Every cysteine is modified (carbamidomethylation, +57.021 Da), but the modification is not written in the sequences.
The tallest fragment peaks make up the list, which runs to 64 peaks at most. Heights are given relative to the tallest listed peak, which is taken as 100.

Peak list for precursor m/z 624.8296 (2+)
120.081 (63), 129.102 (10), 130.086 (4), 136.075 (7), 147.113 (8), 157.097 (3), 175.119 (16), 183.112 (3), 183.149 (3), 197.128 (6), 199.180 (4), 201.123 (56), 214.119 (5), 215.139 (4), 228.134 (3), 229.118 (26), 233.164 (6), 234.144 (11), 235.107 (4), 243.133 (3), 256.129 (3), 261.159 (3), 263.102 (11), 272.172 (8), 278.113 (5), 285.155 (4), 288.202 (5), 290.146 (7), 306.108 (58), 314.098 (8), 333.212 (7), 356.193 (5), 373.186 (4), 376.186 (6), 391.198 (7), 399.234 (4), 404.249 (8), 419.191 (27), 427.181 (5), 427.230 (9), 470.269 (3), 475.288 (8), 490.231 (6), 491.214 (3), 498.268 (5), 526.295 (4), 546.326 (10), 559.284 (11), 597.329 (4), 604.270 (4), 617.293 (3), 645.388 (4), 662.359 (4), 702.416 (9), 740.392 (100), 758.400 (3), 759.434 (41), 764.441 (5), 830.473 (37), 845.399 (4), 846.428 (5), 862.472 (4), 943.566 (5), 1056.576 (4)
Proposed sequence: [+43.0058]-DFLAGGVAAAVSK [very strong, 99%]
Share of listed intensity explained: 49% | Backbone bonds with an ion: 11 of 12 | Protein match: ADP/ATP translocase 1 (SLC25A4, P12235) | Residues: 11-23 | Taxon: Homo sapiens
Annotated peaks: {"imm F": 120.081, "b2": 306.108, "y9": 759.434, "y10": 830.473, "b3": 419.191, "y2": 234.144, "y6": 546.326, "y1-H2O": 129.102, "y8": 702.416, "y5": 475.288, "y4": 404.249, "y1": 147.113, "a3": 391.198, "y3": 333.212, "b4": 490.231, "int FL-CO": 233.164, "int GGV": 214.119, "a2": 278.113, "y11": 943.566, "y1-NH3": 130.086, "int AGGV": 285.155, "y7": 645.388, "b6": 604.270, "int GV": 157.097, "int GVA": 228.134, "int FL": 261.159}

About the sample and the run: Source organism: Homo sapiens. Experimental condition: run type: fraction series; strain: HEK293; material: cells; dose: 250 µg peptide; fraction: 01. The digestion used trypsin. The fragmentation method was HCD.